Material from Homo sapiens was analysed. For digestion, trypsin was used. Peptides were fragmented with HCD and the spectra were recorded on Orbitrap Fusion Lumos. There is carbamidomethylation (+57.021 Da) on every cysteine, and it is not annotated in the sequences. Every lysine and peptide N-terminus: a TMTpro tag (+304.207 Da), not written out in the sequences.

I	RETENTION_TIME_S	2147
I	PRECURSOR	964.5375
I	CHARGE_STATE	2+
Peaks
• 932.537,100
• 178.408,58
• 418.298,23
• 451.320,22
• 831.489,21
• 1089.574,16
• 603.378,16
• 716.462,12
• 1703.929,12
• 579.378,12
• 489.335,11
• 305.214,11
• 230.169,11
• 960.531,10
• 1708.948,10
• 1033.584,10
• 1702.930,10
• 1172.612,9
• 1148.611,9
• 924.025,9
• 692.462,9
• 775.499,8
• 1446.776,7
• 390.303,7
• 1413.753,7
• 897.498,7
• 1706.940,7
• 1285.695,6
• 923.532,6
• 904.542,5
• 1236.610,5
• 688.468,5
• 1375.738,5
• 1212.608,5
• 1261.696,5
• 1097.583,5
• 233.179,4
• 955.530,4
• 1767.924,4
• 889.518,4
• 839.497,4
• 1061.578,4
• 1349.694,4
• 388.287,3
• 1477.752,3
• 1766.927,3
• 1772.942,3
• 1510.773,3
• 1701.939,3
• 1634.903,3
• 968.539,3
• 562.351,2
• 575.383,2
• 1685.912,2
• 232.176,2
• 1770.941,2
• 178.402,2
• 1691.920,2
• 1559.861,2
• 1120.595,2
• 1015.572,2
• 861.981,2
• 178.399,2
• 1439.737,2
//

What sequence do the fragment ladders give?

The precursor ion (m/z 964.5375, charge 2+) has a neutral mass of 1927.060 Da.

Beginning at water plus a proton (19.018), read the y ions from the C-terminus:
y1 451.320: +432.302 = K(+304.21)
y2 579.378: +128.058 = Q
y3 692.462: +113.084 = L/I
y4 839.497: +147.035 = M(+15.99)
y5 968.539: +129.042 = E
y6 1097.583: +129.044 = E
y7 1212.608: +115.025 = D
y9 1439.737: +227.129 = perhaps A + R, or L/I + N, or Q + V (order unknown)
y10 1510.773: +71.036 = A
The whole peptide (MH+) lies 417.29 above the last y ion, matching L/I with the terminal +304.21

Reading from the N-terminal end, the b series starts at a proton (1.007):
b1 418.298: +417.291 = L/I with the terminal +304.21
b2 489.335: +71.037 = A
b3 603.378: +114.043 = N
b4 716.462: +113.084 = L/I
b5 831.489: +115.027 = D
b6 960.531: +129.042 = E
b7 1089.574: +129.043 = E
b8 1236.610: +147.036 = M(+15.99)
b9 1349.694: +113.084 = L/I
b10 1477.752: +128.058 = Q
Mass difference, last b ion to MH+ minus H2O: 432.31 = K(+304.21)

Answer: the peptide is LANIDEEM(ox)LQK, with calculated mass 1927.058 Da. The steps do not tell L from I, so the letters chosen there are not shown by the ladders.

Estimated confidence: 0.99
Peak assignments: {"932.537": "a6", "418.298": "b1", "451.320": "y1", "831.489": "b5", "1089.574": "b7", "603.378": "b3", "716.462": "b4", "579.378": "y2", "489.335": "b2", "305.214": "tag ion", "960.531": "b6", "1033.584": "y6-CH4SO", "1172.612": "b8-CH4SO", "1148.611": "y7-CH4SO", "692.462": "y3", "775.499": "y4-CH4SO", "1446.776": "y10-CH4SO", "390.303": "a1", "1413.753": "b10-CH4SO", "1285.695": "b9-CH4SO", "904.542": "y5-CH4SO", "1236.610": "b8", "688.468": "a4", "1375.738": "y9-CH4SO", "1212.608": "y7", "1261.696": "y8-CH4SO", "1097.583": "y6", "955.530": "precursor-H2O 2+", "839.497": "y4", "1061.578": "a7", "1349.694": "b9", "1477.752": "b10", "1510.773": "y10", "968.539": "y5", "562.351": "y2-NH3", "575.383": "a3", "1439.737": "y9"}